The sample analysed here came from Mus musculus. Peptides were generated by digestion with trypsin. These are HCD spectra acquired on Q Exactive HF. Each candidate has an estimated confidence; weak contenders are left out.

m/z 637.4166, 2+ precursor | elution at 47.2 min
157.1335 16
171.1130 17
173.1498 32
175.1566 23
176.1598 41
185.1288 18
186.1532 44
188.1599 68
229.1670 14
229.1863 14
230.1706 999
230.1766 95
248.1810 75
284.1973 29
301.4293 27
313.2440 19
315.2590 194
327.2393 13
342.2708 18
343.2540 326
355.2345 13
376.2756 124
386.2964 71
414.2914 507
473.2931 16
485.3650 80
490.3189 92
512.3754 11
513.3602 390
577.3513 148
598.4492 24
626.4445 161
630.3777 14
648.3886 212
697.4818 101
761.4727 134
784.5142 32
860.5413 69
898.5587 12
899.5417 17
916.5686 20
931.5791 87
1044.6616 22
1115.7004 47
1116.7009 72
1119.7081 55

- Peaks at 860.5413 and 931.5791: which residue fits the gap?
  The gap equals 71.0378 and corresponds to alanine (A), which has a residue mass of 71.0371.

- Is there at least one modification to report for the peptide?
  Yes, this peptide has a TMT 6/10/11-plex tag on the N-terminus and a TMT 6/10/11-plex tag on K8.

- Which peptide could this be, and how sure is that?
  [+229.1629]-LAVIASNK[+229.1629]
ID confidence: confident

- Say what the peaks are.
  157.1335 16 internal IA-CO
171.1130 17 internal AV
173.1498 32 unknown
175.1566 23 unknown
176.1598 41 unknown
185.1288 18 internal IA
186.1532 44 unknown
188.1599 68 unknown
229.1670 14 unknown
229.1863 14 unknown
230.1706 999 whole tag
230.1766 95 unknown
248.1810 75 unknown
284.1973 29 internal AVI
301.4293 27 unknown
313.2440 19 unknown
315.2590 194 a1+
327.2393 13 unknown
342.2708 18 unknown
343.2540 326 b1+
355.2345 13 internal AVIA
376.2756 124 y1+
386.2964 71 a2+
414.2914 507 b2+
473.2931 16 y2-NH3+
485.3650 80 a3+
490.3189 92 y2+
512.3754 11 unknown
513.3602 390 b3+
577.3513 148 y3+
598.4492 24 a4+
626.4445 161 b4+
630.3777 14 y4-H2O+
648.3886 212 y4+
697.4818 101 b5+
761.4727 134 y5+
784.5142 32 b6+
860.5413 69 y6+
898.5587 12 b7+
899.5417 17 unknown
916.5686 20 unknown
931.5791 87 y7+
1044.6616 22 unknown
1115.7004 47 unknown
1116.7009 72 unknown
1119.7081 55 unknown

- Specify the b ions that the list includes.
  b1, b2, b3, b4, b5, b6 and b7.

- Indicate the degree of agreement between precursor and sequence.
  The theoretical m/z is 637.4158, which gives an error of +1.2 ppm.

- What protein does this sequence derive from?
  Large ribosomal subunit protein uL13m (Mrpl13, Q9D1P0), residues 31 to 38.

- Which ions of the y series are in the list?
  y1, y2, y3, y4, y5, y6 and y7.